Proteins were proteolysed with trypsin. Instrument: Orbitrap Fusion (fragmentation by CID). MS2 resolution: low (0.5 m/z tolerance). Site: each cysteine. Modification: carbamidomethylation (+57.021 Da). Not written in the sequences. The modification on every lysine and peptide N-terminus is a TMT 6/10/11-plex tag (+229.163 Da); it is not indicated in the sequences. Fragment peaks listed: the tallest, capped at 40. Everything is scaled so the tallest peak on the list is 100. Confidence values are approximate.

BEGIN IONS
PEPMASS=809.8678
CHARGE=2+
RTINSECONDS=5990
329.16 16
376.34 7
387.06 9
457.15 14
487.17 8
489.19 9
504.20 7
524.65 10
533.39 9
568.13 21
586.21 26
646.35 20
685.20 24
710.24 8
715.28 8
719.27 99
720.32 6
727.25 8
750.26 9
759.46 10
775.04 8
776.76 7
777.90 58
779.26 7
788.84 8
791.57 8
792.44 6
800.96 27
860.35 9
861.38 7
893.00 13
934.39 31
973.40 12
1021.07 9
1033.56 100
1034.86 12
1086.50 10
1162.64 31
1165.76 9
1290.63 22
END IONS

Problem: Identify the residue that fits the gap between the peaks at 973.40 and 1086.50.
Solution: Measured gap 113.10 versus residue mass 113.08: a match to leucine or isoleucine (L/I).

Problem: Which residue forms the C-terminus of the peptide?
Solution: Y, that is, tyrosine.

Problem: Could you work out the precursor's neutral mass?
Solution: 1617.721 Da, calculated as (m/z − 1.00728) × 2.

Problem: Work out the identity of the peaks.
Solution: y2 +M[+15.9949]Y 329.16, y3 +Q 457.15, y4 +E 586.21, y5 +V 685.20, y8 +CGA 973.40, y9 +L 1086.50, b3 +DTS 533.39, b4 +L 646.35, b7 +CGA 934.39, b8 +V 1033.56, b9 +E 1162.64, b10 +Q 1290.63, y4-H2O 568.13, precursor-H2O^2 800.96

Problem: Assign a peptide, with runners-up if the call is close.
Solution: DTSLCGAVEQM[+15.9949]Y (0.99)

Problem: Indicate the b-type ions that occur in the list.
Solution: b3, b4, b7, b8, b9 and b10.